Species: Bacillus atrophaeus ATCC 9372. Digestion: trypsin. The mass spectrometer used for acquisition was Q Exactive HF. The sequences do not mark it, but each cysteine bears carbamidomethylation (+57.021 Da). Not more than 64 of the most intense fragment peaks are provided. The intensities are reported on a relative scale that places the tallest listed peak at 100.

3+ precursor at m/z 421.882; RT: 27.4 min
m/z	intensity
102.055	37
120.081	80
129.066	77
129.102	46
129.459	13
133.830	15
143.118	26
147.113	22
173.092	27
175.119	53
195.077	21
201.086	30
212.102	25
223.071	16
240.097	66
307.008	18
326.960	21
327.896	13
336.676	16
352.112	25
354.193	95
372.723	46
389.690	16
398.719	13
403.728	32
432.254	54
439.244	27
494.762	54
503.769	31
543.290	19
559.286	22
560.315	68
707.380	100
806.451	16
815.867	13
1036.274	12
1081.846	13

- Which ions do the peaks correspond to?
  [(175.12, "y1"), (432.25, "y3"), (560.32, "y4"), (707.38, "y5"), (354.19, "y5^2"), (806.45, "y6"), (403.73, "y6^2"), (439.24, "y7^2"), (503.77, "y8^2"), (543.29, "y4-NH3"), (494.76, "y8-H2O^2"), (559.29, "y9-NH3^2"), (240.10, "b2-H2O"), (102.06, "a1"), (173.09, "int(EA-CO)"), (201.09, "int(EA)"), (120.08, "imm(F)")]

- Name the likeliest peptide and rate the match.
  EQEAVFQKER
Estimated confidence: near certain
Runners-up: none

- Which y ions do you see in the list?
  y1, y3, y4, y5, y6, y7 and y8.

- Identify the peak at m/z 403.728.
  Ion y6^2 is the peak at m/z 403.728: the last 6 residues (VFQKER), charge 2+.

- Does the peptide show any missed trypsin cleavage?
  missed=1; after K8.